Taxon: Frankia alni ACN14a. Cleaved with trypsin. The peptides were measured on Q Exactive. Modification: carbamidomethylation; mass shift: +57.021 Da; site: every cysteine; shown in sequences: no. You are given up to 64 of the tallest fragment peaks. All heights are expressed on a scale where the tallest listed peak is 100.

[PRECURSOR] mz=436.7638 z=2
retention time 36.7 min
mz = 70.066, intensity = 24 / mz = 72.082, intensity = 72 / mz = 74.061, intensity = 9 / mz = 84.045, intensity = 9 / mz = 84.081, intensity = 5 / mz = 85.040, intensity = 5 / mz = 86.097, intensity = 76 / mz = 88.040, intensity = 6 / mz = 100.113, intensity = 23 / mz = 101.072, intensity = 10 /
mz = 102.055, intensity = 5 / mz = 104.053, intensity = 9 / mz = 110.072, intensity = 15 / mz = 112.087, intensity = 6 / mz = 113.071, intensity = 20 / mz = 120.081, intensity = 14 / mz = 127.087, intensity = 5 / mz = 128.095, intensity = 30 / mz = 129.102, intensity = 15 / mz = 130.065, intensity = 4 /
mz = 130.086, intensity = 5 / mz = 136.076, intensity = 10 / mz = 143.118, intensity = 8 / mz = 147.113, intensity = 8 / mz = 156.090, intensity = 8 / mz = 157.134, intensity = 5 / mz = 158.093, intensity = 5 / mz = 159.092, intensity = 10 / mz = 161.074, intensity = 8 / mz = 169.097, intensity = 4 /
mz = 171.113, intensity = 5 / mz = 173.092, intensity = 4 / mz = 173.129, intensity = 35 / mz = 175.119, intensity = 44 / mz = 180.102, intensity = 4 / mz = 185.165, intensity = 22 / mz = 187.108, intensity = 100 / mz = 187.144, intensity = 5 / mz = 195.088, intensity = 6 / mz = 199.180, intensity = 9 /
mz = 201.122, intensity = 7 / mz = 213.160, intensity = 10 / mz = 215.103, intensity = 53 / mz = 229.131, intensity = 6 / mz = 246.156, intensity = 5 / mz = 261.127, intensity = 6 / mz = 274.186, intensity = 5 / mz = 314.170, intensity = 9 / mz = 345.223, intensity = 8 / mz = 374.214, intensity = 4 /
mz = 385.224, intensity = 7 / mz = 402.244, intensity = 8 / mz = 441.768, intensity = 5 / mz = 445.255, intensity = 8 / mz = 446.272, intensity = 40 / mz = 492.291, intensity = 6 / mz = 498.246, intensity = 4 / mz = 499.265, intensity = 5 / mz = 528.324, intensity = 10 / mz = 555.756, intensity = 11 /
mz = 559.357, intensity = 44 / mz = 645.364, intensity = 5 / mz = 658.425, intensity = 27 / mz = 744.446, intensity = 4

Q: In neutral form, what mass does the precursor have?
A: By the relation M = (m/z − 1.00728) × 2, M is 871.513 Da.

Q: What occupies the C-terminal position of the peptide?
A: R = arginine.

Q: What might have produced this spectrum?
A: DVVLTVAR - firm

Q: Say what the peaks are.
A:
175.119 y1
246.156 y2
345.223 y3
446.272 y4
559.357 y5
658.425 y6
215.103 b2
314.170 b3
158.093 y1-NH3
229.131 y2-NH3
88.040 a1
187.108 a2
143.118 internal VA-CO
171.113 internal VA
173.129 internal TV-CO
185.165 internal VL-CO
201.122 internal TV
213.160 internal VL
72.082 imm. V
74.061 imm. T
86.097 imm. L/I
112.087 imm. R-NH3

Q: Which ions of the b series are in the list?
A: b2 and b3.

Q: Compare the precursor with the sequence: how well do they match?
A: From the calculated m/z, 436.7636, an error of +0.4 ppm follows.

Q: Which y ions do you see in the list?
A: y1, y2, y3, y4, y5 and y6.